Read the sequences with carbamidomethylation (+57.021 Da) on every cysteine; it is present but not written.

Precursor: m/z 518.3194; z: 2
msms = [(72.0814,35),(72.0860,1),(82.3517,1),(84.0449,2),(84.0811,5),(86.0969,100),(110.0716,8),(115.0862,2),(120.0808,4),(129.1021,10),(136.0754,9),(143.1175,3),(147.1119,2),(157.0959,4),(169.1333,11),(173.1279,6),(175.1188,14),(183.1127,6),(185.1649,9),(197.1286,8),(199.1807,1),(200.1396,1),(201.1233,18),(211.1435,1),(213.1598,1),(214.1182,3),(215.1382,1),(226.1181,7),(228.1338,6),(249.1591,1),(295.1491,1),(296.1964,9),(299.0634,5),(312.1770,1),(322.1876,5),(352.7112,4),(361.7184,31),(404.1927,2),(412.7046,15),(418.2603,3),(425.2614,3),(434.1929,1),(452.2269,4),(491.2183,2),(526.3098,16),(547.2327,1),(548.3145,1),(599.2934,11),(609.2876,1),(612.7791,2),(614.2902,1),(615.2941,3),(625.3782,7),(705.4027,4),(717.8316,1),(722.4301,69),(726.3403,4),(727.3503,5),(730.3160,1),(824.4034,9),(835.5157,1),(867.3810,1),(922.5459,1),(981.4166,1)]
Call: LSIPVTLHR - firm
Modifications: none; Calculated monoisotopic mass: 1034.6237 Da; Precursor error: +0.6 ppm; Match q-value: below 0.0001; Protein match: Glucosidase II subunit alpha (A0A7M6URH4); Organism: Nasonia vitripennis; Neutral mass: 1034.624 Da
Assigned peaks:
72.0814 → immonium V
86.0969 → immonium L/I
110.0716 → immonium H
169.1333 → int. PV-CO
173.1279 → a(2)
175.1188 → y(1)
183.1127 → b(2)-H2O
197.1286 → int. PV
201.1233 → b(2)
211.1435 → int. IP
215.1382 → int. TL
295.1491 → y(2)-NH3
296.1964 → b(3)-H2O
312.1770 → y(2)
352.7112 → y(6)-H2O 2+
361.7184 → y(6) 2+
418.2603 → y(7) 2+
425.2614 → y(3)
526.3098 → y(4)
548.3145 → int. PVTLH
625.3782 → y(5)
705.4027 → y(6)-NH3
722.4301 → y(6)
835.5157 → y(7)
922.5459 → y(8)
Another precursor seems to contribute: LVPQFYGGR, 2+, precursor 518.78. Ions: b(2) 213.1598, y(4) 452.2269, y(5) 599.2934, y(6) 727.3503, y(7) 824.4034

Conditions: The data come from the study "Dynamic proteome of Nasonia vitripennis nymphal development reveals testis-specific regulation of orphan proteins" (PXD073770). Sample organism: Nasonia vitripennis. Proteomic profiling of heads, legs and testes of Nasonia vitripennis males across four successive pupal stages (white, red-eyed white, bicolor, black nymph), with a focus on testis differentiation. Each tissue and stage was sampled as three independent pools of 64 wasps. The digestion used trypsin. Instrument = Q Exactive HF.